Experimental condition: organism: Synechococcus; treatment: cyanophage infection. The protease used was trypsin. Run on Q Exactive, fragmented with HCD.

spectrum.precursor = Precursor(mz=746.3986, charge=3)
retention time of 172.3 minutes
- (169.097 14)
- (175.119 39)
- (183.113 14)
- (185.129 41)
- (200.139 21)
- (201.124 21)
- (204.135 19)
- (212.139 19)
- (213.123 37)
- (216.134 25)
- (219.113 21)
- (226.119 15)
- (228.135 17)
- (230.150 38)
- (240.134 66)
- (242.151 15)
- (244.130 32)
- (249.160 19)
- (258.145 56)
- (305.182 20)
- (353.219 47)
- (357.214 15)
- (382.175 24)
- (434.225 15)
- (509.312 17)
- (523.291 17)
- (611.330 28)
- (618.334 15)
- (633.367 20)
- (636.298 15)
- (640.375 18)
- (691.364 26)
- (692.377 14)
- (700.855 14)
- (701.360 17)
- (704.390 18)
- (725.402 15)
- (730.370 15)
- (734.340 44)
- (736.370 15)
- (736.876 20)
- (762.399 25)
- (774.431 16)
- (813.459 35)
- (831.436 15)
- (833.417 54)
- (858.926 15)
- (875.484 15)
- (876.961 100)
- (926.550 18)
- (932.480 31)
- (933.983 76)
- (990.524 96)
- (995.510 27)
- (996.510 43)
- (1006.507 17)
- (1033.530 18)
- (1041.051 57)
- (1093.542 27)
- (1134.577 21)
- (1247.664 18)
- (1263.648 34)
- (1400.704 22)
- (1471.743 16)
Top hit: (cam)-VTINPALAHGISSEVGSIETGK
Confidence in the match: 70%
Peak identities: y2 204.14 | y3 305.18 | y4 434.23 | y7 691.36 | y10 1006.51 | y11 1093.54 | y13 1263.65 | y14 1400.70 | y14^2+ 700.86 | y15 1471.74 | y15^2+ 736.37 | y18^2+ 876.96 | y19^2+ 933.98 | y20^2+ 990.52 | y21^2+ 1041.05 | b2 258.15 | b2-18 240.13 | b3-18 353.22 | a2 230.15 | internal PA 169.10 | internal IS-18 183.11 | internal AL 185.13 | internal IN-28 200.14 | internal IS 201.12 | internal VGS-18 226.12 | internal IN 228.14 | internal VGS 244.13 | internal VGSI 357.21 | y14^2+ isotope 701.36 | y15^2+ isotope 736.88